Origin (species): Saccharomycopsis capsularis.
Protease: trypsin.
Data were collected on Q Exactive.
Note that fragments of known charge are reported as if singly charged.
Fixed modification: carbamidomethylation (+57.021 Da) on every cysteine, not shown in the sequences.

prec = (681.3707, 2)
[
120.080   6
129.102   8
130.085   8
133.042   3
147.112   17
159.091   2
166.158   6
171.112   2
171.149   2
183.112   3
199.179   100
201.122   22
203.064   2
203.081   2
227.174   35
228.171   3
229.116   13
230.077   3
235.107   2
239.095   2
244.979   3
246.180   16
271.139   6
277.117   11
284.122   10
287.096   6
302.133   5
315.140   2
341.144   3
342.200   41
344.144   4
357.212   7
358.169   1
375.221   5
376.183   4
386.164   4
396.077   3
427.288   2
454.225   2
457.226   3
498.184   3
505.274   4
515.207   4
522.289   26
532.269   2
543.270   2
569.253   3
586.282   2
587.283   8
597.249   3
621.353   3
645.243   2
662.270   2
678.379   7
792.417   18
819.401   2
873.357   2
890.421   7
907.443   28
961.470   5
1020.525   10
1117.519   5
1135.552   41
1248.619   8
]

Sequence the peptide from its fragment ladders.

With a charge of 2+, the precursor at m/z 681.3707 amounts to 1360.727 Da as a neutral molecule.

The y ladder begins at 19.018 (water plus a proton) and is read from the C-terminus:
y1 147.112: +128.094 = K
y2 246.180: +99.068 = V
y3 375.221: +129.041 = E
y4 522.289: +147.068 = F
y5 621.353: +99.064 = V
y6 678.379: +57.026 = G
y7 792.417: +114.038 = N
y8 907.443: +115.026 = D
y9 1020.525: +113.082 = L/I
y10 1135.552: +115.027 = D
Subtracting the last y ion from MH+: 226.18 = a mass that would fit L/I + L/I

b ions read from the N-terminal end; the starting point is a proton (1.007):
b2 227.174: +226.167 = a mass that would fit L/I + L/I
b3 342.200: +115.026 = D

Partial sequence: (226.167 Da)DLDNGVFEVK. Read L as L or I.

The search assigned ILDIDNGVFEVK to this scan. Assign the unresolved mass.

226.167 = IL (calculated 226.168)
Calculated mass 1360.724 Da; observed 1360.727 Da.

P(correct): 99%
Peak identities:
120.08,Imm-F
129.10,y1-H2O
130.09,y1-NH3
147.11,y1
199.18,a2
201.12,LD-CO internal
227.17,b2
228.17,y2-H2O
229.12,LD internal
230.08,DN internal
246.18,y2
271.14,NGV internal
277.12,FE internal
287.10,DNG internal
342.20,b3
344.14,DID internal
357.21,y3-H2O
375.22,y3
376.18,VFE internal
386.16,DNGV internal
454.23,y8++
457.23,LDID internal
522.29,y4
621.35,y5
678.38,y6
792.42,y7
890.42,y8-NH3
907.44,y8
1020.53,y9
1135.55,y10